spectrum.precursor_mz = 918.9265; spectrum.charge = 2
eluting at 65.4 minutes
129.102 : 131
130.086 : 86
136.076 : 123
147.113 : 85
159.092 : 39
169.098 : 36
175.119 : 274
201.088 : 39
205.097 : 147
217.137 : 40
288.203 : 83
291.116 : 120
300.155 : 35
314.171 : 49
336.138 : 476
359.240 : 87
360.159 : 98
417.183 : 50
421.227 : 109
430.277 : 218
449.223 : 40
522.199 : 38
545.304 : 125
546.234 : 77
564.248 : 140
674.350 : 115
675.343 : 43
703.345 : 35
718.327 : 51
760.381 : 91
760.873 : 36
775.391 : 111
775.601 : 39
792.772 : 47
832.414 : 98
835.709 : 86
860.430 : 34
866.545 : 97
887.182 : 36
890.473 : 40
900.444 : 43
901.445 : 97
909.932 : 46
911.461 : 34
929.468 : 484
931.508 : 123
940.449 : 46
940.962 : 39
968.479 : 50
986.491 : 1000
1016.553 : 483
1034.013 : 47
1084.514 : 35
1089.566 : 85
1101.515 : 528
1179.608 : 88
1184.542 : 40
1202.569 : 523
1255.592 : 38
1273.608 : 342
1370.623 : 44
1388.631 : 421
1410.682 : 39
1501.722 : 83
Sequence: FGMLDATDGPGTEDAALR 0.99
Elemental formula: C77H121N21O29S
Precursor mass error: +1.3 ppm
Backbone bonds with an ion: 16 of 17
Source protein: Myosin phosphatase Rho-interacting protein (MPRIP, Q6WCQ1)
Residues: 596-613
Organism: Homo sapiens
Neutral mass: 1835.838 Da
Annotated peaks: 175.119 y1, 288.203 y2, 359.240 y3, 430.277 y4, 545.304 y5, 674.350 y6, 775.391 y7, 832.414 y8, 929.468 y9, 986.491 y10, 1101.515 y11, 1202.569 y12, 1273.608 y13, 1388.631 y14, 1501.722 y15, 205.097 b2, 336.138 b3, 449.223 b4, 564.248 b5, 911.461 y9-18, 968.479 y10-18, 1255.592 y13-18, 1370.623 y14-18, 546.234 b5-18, 718.327 b7-18, 421.227 a4, 300.155 int(LDA), 360.159 int(MLD), 417.183 int(GMLD)

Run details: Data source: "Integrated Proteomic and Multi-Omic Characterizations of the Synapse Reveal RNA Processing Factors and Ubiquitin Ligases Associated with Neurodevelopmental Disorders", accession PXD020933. Organisms in this study: Homo sapiens and Mus musculus. The study maps the composition of the excitatory synapse by proteomics of postsynaptic density (PSD) preparations from human iPSC-derived induced neurons and third-trimester fetal human cortex. It also maps the interactors of the neurodevelopmental disorder proteins CUL3 and DDX3X by immunoprecipitation from adult mouse cortex, with IgG as control. Proteins were proteolysed with trypsin. Peptides were fragmented with HCD and the spectra were recorded on Q Exactive.